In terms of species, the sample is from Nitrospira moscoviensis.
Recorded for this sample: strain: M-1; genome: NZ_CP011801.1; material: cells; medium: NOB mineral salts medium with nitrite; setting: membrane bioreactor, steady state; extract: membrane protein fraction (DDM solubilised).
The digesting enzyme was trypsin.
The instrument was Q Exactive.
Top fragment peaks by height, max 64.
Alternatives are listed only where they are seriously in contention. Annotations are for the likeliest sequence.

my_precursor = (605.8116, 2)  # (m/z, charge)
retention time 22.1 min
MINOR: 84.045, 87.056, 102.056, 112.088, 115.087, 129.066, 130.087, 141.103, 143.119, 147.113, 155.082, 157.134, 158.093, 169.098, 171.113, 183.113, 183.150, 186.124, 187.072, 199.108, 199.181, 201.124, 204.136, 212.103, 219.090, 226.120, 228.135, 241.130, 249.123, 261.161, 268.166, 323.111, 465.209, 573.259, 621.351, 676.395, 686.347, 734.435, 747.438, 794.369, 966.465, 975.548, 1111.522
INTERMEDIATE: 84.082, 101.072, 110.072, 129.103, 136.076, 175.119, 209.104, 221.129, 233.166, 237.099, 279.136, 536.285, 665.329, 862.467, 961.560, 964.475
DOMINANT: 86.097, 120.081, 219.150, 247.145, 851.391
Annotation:
mz,ion
279.136,y2
536.285,y4
665.329,y5
794.369,y6
851.391,y7
964.475,y8
247.145,b2
219.150,a2
143.119,internal-LG-CO
171.113,internal-LG
187.072,internal-GE
233.166,internal-FL-CO
261.161,internal-FL
84.045,Imm-E-H2O
86.097,Imm-L/I
102.056,Imm-E
112.088,Imm-R-NH3
120.081,Imm-F
136.076,Imm-Y
Shortlist: {"VFLGEETRPY": "99%"}
PTMs: none
Theoretical neutral mass: 1209.6030 Da
Share of listed intensity explained: 58%
Organism: Nitrospira moscoviensis
Measured neutral mass: 1209.609 Da
Residues the ladder does not order: V1-F2, T7-R8, P9-Y10